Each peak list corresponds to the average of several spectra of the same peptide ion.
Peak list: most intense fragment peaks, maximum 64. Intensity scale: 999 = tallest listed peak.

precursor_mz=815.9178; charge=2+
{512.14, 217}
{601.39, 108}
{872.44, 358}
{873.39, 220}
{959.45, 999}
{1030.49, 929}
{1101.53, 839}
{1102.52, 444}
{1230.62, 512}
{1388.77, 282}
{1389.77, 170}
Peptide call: ELSAEAASLVEELNR
Assignment confidence: fairly confident, 90%
Modifications: none | Calculated mass: 1629.8210 Da | Residues whose order the peaks leave open: E1-L2, S3-A4, L9-R15
Annotated peaks:
b(5)-H2O	512.14
b(6)	601.39
y(7)	872.44
y(7) isotope	873.39
y(8)	959.45
y(9)	1030.49
y(10)	1101.53
y(10) isotope	1102.52
y(11)	1230.62
y(13)	1388.77
y(13) isotope	1389.77

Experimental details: The sample material stems from Zea mays. Acquired with HCD fragmentation. The fragment scans are low resolution (about ±0.5 m/z).